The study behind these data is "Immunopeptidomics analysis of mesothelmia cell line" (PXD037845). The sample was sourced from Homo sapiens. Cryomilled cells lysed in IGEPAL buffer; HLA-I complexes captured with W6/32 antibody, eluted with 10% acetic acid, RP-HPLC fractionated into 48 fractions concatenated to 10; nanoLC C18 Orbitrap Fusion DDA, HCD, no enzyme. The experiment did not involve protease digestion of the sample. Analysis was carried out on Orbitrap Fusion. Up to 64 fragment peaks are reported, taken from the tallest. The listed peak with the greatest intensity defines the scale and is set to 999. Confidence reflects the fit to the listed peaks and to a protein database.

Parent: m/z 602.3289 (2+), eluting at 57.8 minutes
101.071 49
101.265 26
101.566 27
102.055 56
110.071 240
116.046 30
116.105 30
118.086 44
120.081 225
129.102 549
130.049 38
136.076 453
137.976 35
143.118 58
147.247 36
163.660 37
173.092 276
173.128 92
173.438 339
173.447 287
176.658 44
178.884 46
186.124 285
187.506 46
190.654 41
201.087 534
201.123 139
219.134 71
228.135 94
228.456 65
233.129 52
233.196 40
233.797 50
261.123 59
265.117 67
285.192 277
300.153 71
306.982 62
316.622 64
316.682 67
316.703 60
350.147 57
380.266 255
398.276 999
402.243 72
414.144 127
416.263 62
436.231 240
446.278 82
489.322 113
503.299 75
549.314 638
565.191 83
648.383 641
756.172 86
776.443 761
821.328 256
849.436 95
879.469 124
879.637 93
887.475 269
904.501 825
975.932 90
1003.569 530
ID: AEVQQVLNRF 0.99
PTMs: none | Calculated monoisotopic mass: 1202.6408 Da | Bond coverage: 6 of 9 | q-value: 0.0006 | Protein match: Epithelial splicing regulatory protein 1 (ESRP1, Q6NXG1) | Protein positions: 407-416 | Organism: Homo sapiens | Order not fixed by the main ion series: A1-E2, N8-F10
Peaks accounted for:
| m/z | ion |
|---|---|
| 101.071 | immonium Q |
| 102.055 | immonium E |
| 120.081 | immonium F |
| 173.092 | a2 |
| 201.087 | b2 |
| 228.135 | internal VQ |
| 300.153 | b3 |
| 436.231 | y3 |
| 549.314 | y4 |
| 648.383 | y5 |
| 776.443 | y6 |
| 887.475 | y7-NH3 |
| 904.501 | y7 |
| 1003.569 | y8 |